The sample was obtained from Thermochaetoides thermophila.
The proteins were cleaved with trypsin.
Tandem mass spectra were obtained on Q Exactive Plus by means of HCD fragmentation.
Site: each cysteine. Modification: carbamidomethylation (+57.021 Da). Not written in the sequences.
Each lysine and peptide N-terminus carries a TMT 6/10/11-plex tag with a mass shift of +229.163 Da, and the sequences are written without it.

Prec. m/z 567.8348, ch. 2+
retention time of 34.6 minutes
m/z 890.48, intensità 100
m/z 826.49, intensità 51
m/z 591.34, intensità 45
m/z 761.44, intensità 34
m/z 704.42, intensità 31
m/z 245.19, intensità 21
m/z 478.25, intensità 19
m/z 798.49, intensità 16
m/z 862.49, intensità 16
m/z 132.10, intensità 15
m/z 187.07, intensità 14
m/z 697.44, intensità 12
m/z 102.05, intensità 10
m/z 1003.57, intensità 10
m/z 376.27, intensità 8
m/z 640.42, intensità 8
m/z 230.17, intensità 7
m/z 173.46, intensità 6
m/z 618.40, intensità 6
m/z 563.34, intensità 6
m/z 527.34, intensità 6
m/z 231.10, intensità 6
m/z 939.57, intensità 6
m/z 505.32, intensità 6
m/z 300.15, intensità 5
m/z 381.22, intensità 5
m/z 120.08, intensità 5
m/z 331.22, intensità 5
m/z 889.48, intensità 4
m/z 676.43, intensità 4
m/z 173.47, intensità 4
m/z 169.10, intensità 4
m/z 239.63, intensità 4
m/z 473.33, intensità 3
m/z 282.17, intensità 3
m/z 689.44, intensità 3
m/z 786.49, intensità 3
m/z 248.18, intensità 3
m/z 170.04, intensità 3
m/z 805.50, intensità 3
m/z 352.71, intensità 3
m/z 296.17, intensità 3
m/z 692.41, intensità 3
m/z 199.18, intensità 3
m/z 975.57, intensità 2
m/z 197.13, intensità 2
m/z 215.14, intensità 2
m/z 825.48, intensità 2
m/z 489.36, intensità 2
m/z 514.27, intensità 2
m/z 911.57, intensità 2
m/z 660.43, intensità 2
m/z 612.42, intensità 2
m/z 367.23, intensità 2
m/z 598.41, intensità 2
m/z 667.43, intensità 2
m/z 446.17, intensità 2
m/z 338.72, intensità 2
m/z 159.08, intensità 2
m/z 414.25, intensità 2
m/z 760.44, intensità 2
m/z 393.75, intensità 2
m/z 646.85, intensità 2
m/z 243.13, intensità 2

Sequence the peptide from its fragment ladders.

Neutral mass 1133.655 Da (precursor m/z 567.8348, 2+).

b series, read from the N-terminus, beginning at a proton (1.007):
b1 331.22: +330.21 = T with the terminal +229.16
b2 478.25: +147.03 = M(+15.99)
b3 591.34: +113.09 = L/I
b4 704.42: +113.08 = L/I
b5 761.44: +57.02 = G
b6 890.48: +129.04 = E
b7 1003.57: +113.09 = L/I
Gap from the last b ion to MH+ - H2O: 113.08 = L/I

It matches TM[+15.9949]LLGELI, which is 1133.657 Da by calculation. Telling L from I takes more than these masses.

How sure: near certain
Matched peaks: 132.10 (y1 +I); 245.19 (y2 +L); 331.22 (b1 +T); 478.25 (b2 +M[+15.9949]); 591.34 (b3 +L); 704.42 (b4 +L); 761.44 (b5 +G); 890.48 (b6 +E); 1003.57 (b7 +L); 414.25 (b2-CH4SO); 527.34 (b3-CH4SO); 640.42 (b4-CH4SO); 697.44 (b5-CH4SO); 826.49 (b6-CH4SO); 939.57 (b7-CH4SO); 563.34 (a3); 676.43 (a4); 862.49 (a6); 975.57 (a7); 159.08 (int(GE-CO)); 187.07 (int(GE)); 215.14 (int(EL-CO)); 243.13 (int(EL)); 300.15 (int(LGE)); 102.05 (imm. E); 230.17 (whole tag)